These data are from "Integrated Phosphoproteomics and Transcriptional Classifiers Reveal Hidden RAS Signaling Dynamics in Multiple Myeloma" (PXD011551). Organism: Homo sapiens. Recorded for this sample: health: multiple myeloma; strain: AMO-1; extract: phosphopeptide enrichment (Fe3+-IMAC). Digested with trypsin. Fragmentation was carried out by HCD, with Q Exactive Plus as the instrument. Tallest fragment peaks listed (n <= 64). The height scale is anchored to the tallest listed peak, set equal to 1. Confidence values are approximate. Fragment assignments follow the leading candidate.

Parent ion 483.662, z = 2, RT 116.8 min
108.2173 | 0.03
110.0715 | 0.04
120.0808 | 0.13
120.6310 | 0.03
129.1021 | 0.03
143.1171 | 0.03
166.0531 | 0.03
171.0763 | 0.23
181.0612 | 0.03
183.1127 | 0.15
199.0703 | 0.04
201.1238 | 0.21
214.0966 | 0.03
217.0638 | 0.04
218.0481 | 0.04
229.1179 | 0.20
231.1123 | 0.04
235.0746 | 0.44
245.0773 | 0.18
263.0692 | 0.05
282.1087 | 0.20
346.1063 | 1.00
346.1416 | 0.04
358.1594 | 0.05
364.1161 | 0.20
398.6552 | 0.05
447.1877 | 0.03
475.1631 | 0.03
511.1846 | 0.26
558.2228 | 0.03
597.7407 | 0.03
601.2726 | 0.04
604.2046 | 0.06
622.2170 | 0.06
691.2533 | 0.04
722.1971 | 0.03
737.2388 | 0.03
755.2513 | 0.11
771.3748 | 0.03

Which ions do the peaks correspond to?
{"235.0746": "y2-H3PO4", "511.1846": "y4-H3PO4", "201.1238": "a2", "364.1161": "y3-H3PO4", "229.1179": "b2", "120.0808": "imm. F", "755.2513": "y6-H3PO4", "358.1594": "b3", "166.0531": "y1"}

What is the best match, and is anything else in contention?
IDEFES(+79.97)M(+15.99) (secure, 99%)

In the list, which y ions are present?
y1.